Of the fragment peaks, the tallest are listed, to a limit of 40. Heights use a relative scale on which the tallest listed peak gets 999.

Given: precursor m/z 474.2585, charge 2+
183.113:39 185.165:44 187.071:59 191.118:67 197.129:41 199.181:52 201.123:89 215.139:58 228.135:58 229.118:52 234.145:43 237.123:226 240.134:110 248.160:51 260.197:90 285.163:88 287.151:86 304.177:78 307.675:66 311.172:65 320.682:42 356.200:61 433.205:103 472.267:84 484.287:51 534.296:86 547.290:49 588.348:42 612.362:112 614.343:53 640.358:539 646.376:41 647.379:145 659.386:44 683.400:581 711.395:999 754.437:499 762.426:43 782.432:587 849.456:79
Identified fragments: y_2 +AF at 237.123, y_6 at 547.290, b_2 +FR at 304.177, b_4 +PA at 472.267, b_5^2+ +P at 285.163, b_6 +A at 640.358, b_6^2+ at 320.682, b_7 +A at 711.395, b_7^2+ at 356.200, b_8 +A at 782.432, b_2-NH3 at 287.151, a_6 at 612.362, a_7 at 683.400, a_8 at 754.437, int APA at 240.134, int APAA at 311.172
Call: FRPAPAAAF (confidence 99%)
Modifications: none
Chemical formula: C46H66N12O10
Cleavages seen: 7 of 8
From protein: V-type proton ATPase catalytic subunit A (VMA1, P17255)
Protein positions: 687-695
Precursor neutral mass: 946.502 Da
Peptide ends: one end was not made by the enzyme
Residues the ladder does not order: F1-R2

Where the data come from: The biological material was derived from Saccharomyces cerevisiae. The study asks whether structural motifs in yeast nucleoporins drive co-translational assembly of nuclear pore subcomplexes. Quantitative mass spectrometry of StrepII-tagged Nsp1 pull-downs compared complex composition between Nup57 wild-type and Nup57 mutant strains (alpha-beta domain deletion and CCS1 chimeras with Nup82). Experimental condition: material: affinity pull-down eluate. The proteins were cleaved with trypsin. The instrument used was Orbitrap Fusion Lumos. Multiply charged fragments may be listed at their singly charged m/z, since the data were charge-deconvoluted.